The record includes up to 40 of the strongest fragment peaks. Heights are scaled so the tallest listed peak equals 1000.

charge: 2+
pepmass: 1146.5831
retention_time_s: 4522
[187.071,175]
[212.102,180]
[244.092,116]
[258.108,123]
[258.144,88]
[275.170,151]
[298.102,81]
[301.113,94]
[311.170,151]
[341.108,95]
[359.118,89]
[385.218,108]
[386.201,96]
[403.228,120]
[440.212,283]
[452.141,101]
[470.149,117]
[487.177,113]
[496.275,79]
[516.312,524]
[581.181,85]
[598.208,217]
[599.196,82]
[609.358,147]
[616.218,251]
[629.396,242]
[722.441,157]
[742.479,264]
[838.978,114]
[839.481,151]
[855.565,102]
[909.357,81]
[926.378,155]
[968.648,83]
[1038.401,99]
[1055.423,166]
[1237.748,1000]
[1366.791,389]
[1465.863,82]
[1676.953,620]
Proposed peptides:
  GEGDQEPNVEPGDIILILQQK, probability 0.90
Mods: none | Formula: C99H162N26O36 | Explained intensity: 94% | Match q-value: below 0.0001 | Precursor neutral mass: 2291.152 Da | Stretches of unproven order: G1-E2, P7-N8, P11-D13, Q20-K21
Marked peaks:
187.071	b2+
212.102	internal-PN
244.092	b3+
258.108	internal-QE
258.144	y2-NH3+
275.170	y2+
301.113	internal-GDQ
311.170	internal-PNV
341.108	b4-H2O+
359.118	b4+
385.218	y3-H2O+
386.201	y3-NH3+
403.228	y3+
440.212	internal-EPNV
470.149	b5-NH3+
487.177	b5+
496.275	internal-PGDII
516.312	y4+
598.208	b6-H2O+
599.196	b6-NH3+
609.358	internal-PGDIIL
616.218	b6+
629.396	y5+
742.479	y6+
838.978	y15++
839.481	y15++ iso1
855.565	y7+
909.357	b9-NH3+
926.378	b9+
968.648	y8+
1038.401	b10-NH3+
1055.423	b10+
1237.748	y11+
1366.791	y12+
1465.863	y13+
1676.953	y15+

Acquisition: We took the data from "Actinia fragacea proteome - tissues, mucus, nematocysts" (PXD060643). Sample: Actinia fragacea. Experimental condition: material: nematocysts; extract: SDT buffer protein extract, trypsin digest. The protein sample was treated with trypsin for digestion. The instrument used was Q Exactive HF.